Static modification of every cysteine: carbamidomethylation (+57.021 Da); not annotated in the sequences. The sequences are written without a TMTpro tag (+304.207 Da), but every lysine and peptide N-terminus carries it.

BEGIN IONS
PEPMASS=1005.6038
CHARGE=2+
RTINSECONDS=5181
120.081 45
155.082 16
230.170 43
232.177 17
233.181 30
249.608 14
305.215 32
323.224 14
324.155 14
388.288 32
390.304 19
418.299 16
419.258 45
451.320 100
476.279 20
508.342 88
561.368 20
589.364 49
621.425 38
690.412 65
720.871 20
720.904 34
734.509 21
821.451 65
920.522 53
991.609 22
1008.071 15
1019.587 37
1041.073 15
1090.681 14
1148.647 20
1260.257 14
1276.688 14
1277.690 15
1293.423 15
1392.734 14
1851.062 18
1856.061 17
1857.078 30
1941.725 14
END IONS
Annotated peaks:
y_1	451.32
y_2	508.34
y_3	621.43
y_4	734.51
y_6	991.61
y_7	1090.68
b_1	419.26
b_2	476.28
b_3	589.36
b_4	690.41
b_5	821.45
b_6	920.52
b_7	1019.59
b_9	1276.69
a_3	561.37
whole tag	305.22
b_9 13C	1277.69
Suggested sequence: NGLTMVVQELLGK [very high]
Formula: C77[13C]14H158N18[15N]4O25S
Theoretical neutral mass: 2009.1840 Da
Precursor mass error: +4.5 ppm
Intensity explained: 59%
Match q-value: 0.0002
Observed mass: 2009.193 Da

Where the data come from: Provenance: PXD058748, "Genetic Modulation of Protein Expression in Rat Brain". The sample material stems from Rattus norvegicus. Sample details: material: whole brain. The digest was prepared with trypsin. Mass spectrometer Orbitrap Fusion, fragmentation HCD.